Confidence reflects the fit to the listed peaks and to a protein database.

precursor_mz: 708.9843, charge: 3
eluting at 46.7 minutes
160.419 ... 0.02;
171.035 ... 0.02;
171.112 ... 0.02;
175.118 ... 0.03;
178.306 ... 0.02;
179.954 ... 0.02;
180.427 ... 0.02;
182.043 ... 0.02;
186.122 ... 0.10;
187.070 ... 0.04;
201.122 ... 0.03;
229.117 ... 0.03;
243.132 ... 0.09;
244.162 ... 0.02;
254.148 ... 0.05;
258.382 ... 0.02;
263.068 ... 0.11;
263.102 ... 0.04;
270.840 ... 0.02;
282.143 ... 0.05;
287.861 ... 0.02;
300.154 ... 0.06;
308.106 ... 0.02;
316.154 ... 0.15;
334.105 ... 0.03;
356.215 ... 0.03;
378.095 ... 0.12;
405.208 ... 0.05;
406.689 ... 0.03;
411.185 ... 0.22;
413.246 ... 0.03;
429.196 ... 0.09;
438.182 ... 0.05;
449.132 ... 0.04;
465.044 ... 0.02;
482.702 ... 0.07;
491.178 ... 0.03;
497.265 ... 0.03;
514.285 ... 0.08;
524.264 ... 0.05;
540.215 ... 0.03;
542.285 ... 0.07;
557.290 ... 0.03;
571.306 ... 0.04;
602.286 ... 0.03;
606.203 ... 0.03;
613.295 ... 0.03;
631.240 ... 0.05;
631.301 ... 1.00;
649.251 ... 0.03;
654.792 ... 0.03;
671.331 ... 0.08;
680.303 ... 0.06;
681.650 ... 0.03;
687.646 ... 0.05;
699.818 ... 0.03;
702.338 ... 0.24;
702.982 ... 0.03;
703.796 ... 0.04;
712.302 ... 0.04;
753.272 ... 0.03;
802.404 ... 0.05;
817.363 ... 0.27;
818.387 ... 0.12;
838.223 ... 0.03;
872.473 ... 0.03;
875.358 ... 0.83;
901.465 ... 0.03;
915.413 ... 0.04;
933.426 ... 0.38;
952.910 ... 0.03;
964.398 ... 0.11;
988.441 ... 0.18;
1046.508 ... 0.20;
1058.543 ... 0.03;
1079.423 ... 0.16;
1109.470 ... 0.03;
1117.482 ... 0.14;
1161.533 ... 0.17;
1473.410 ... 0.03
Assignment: K[+57.0215]VQEEFDIDM[+15.9949]DAPETER, 60%; else [+57.0215]-KVQEEFDIDM[+15.9949]DAPETER, 25%
The fragments leave the site open.
From protein: Calmodulin regulator protein PCP4 (PCP4, P48539); Position in protein: 25-41; Organism: Homo sapiens; Neutral mass: 2123.931 Da
Fragment assignments (best match): 631.301 (y5); 933.426 (b7); 817.363 (y7); 702.338 (y6); 1046.508 (b8); 1161.533 (b9); 1079.423 (y9); 316.154 (y5²⁺); 378.095 (int. DM[+15.9949]D); 964.398 (y8); 263.068 (int. DM[+15.9949]); 671.331 (b5); 542.285 (b4); 482.702 (y8²⁺); 405.208 (y3); 687.646 (precursor-CH4SO³⁺); 449.132 (int. DM[+15.9949]DA); 712.302 (b11²⁺); 263.102 (int. FD); 915.413 (b7-H2O); 187.070 (int. DA); 175.118 (y1); 413.246 (b3); 540.215 (y9²⁺); 491.178 (int. DIDM[+15.9949]); 334.105 (int. M[+15.9949]DA); 201.122 (int. DI-CO); 613.295 (y5-H2O); 654.792 (b10²⁺); 702.982 (precursor-H2O³⁺); 229.117 (int. DI)

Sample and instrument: The biological material was derived from Homo sapiens. Protein cleavage by trypsin. Mass spectrometer Orbitrap Fusion Lumos, fragmentation HCD.